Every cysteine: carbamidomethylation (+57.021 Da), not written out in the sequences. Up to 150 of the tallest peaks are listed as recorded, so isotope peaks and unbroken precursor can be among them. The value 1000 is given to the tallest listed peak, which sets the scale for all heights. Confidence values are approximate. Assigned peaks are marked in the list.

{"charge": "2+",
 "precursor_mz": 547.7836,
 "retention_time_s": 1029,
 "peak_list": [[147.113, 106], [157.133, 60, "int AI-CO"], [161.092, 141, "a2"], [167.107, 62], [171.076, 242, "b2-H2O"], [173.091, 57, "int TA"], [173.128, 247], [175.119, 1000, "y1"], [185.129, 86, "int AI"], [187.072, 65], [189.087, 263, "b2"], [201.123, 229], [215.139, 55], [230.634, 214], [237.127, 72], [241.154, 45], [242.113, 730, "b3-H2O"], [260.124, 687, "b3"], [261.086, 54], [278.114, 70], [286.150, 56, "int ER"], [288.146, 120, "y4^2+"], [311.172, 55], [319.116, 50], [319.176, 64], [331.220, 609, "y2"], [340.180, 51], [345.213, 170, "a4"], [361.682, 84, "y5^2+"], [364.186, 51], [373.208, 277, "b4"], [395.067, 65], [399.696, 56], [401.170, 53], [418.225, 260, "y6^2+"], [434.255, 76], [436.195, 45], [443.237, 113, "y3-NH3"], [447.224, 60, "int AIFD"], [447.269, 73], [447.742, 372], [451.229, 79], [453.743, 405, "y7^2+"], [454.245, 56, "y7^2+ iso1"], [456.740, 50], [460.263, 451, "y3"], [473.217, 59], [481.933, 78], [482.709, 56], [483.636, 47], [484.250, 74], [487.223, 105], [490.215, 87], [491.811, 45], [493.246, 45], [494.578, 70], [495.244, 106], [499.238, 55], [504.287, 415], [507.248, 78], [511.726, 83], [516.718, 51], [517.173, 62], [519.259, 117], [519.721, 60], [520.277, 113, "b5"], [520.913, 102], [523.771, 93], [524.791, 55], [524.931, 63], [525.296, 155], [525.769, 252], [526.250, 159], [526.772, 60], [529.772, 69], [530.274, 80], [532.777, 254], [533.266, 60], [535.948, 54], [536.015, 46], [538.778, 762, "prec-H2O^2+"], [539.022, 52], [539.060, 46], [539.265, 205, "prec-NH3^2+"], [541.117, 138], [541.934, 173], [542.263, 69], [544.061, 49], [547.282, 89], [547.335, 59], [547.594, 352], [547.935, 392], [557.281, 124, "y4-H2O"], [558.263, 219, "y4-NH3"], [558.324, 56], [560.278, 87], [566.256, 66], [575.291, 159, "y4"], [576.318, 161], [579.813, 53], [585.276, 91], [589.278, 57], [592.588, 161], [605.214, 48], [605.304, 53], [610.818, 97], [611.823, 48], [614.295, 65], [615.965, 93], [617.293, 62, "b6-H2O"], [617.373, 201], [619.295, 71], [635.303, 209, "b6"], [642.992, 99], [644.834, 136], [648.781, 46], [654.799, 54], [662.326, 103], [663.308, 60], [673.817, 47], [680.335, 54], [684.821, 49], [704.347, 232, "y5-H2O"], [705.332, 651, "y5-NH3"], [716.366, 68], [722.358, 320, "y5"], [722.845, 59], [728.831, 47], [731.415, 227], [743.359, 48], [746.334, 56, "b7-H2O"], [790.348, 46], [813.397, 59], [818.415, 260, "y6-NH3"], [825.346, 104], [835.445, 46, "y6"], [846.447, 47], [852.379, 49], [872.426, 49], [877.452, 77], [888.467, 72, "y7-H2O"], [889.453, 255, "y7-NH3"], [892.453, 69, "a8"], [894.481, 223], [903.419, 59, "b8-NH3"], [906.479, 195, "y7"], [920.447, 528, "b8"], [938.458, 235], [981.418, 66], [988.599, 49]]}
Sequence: STAIFDERR [0.99]
Modified residues: none
Backbone bonds with an ion: 7 of 8
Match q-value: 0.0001

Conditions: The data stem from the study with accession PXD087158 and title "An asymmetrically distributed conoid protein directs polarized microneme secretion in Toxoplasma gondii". The sample was prepared from Toxoplasma gondii ME49. Experimental condition: extract: streptavidin enrichment of biotinylated proteins, in-gel tryptic digest. For digestion, trypsin was used.